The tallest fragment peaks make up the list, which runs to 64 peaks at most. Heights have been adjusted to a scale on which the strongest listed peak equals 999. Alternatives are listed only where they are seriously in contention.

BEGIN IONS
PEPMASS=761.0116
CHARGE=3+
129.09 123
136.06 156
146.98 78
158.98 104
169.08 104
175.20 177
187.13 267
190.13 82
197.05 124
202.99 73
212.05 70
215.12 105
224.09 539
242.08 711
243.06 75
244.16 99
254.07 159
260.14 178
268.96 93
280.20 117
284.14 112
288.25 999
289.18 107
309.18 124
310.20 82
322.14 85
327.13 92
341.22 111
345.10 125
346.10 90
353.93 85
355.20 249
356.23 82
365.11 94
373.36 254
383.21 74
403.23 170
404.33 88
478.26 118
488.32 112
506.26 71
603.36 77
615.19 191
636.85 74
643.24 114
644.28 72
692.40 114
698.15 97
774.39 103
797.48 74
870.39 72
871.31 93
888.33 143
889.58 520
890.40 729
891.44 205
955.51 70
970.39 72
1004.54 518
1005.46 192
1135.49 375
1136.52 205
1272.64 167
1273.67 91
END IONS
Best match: ASTIMPSSSFHMNPTSSDDLR, probability 99%
PTMs: none
Molecular formula: C94H149N27O35S2
Monoisotopic mass: 2280.0151 Da
Precursor mass error: -0.9 ppm
Explained intensity: 56%
Identified fragments: 158.98 [b_2]; 175.20 [y_1]; 242.08 [b_3-H2O]; 260.14 [b_3]; 288.25 [y_2]; 355.20 [b_4-H2O]; 356.23 [b_4-H2O M+1]; 373.36 [b_4]; 403.23 [y_3]; 636.85 [y_11(2+)]; 692.40 [y_6]; 797.48 [y_14(2+)]; 889.58 [y_16(2+)]; 890.40 [y_8]; 891.44 [y_8 M+1]; 1004.54 [y_9]; 1005.46 [y_9 M+1]; 1135.49 [y_10]; 1136.52 [y_10 M+1]; 1272.64 [y_11]; 1273.67 [y_11 M+1]

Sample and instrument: In terms of species, the sample is from Rattus norvegicus. The sample: material: cortical neuron lysate; time: 7 days in vitro; extract: GST-14-3-3 epsilon pull-down. Cleavage enzyme: trypsin. Instrument of acquisition: Orbitrap Fusion. Fragment tolerance: 0.5 m/z.